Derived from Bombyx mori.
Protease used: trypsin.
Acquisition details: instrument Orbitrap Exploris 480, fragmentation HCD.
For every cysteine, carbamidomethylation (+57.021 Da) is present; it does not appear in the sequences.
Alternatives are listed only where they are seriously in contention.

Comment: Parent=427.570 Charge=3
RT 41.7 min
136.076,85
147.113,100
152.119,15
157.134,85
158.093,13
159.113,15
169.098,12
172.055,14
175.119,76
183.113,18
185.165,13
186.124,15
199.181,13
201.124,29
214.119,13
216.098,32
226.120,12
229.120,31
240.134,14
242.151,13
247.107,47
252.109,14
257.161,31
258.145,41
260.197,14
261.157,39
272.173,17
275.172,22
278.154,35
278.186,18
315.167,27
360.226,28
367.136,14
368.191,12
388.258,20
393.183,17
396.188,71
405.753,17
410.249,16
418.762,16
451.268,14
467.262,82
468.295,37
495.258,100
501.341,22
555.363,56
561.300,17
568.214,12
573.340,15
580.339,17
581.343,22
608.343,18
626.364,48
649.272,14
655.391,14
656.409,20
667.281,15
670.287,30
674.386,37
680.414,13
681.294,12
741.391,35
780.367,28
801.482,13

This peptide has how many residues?
The peptide is 11 residues long.

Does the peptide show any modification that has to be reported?
Nope.

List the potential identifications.
IDNHNSVLLQK
Confidence in the match: very strong, 99%

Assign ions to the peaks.
147.113 is y1, 275.172 is y2, 388.258 is y3, 501.341 is y4, 801.482 is y7, 229.120 is b2, 681.294 is b6, 780.367 is b7, 257.161 is y2-H2O, 258.145 is y2-NH3, 495.258 is b9-NH3++, 201.124 is a2, 315.167 is a3, 367.136 is int DNH

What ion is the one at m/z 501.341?
Identity of m/z 501.341: y4 - the last 4 residues (LLQK), charge 1+.